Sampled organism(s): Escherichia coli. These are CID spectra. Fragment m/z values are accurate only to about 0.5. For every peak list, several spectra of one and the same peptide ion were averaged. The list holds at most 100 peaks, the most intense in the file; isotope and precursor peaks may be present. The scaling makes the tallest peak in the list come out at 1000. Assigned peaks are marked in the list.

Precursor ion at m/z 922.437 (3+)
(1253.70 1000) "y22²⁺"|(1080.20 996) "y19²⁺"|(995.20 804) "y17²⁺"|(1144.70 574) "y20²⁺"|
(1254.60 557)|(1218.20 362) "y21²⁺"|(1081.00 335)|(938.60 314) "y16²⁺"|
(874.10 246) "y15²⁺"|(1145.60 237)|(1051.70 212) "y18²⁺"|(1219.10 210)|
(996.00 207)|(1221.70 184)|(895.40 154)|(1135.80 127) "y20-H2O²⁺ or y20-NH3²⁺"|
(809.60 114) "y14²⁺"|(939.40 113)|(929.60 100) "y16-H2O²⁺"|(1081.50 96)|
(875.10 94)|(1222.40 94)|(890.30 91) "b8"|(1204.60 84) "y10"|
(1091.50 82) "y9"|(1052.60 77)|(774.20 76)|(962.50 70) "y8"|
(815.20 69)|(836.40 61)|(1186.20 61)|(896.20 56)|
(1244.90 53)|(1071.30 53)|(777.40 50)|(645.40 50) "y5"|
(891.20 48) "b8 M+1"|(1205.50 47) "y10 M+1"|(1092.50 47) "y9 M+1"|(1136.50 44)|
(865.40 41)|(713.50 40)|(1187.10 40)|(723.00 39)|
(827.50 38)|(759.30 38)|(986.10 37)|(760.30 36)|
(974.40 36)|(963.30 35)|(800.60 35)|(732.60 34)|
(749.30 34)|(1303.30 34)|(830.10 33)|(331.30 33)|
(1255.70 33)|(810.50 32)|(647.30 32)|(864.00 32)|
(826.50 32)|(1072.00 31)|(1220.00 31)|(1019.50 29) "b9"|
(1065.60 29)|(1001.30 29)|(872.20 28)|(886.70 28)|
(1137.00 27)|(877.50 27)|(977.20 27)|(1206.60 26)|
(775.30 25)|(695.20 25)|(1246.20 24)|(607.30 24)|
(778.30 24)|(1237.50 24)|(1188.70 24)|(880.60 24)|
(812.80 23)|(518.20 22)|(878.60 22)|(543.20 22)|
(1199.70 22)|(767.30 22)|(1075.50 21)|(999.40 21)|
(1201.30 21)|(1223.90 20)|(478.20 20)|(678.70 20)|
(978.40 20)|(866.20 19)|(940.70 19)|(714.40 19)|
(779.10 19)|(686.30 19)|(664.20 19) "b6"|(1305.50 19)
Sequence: C[Carbamidomethyl]VAM[Oxidation]EGLIEEANEVIESTEKNEVR
Assignment confidence: near certain
Not ruled out: none found
Chemical formula: C113H189N31O45S2; Theoretical neutral mass: 2764.2895 Da; Share of listed intensity explained: 55%; Residues whose order the peaks leave open: C1-V2, A11-V14, S17-E19, K20-R24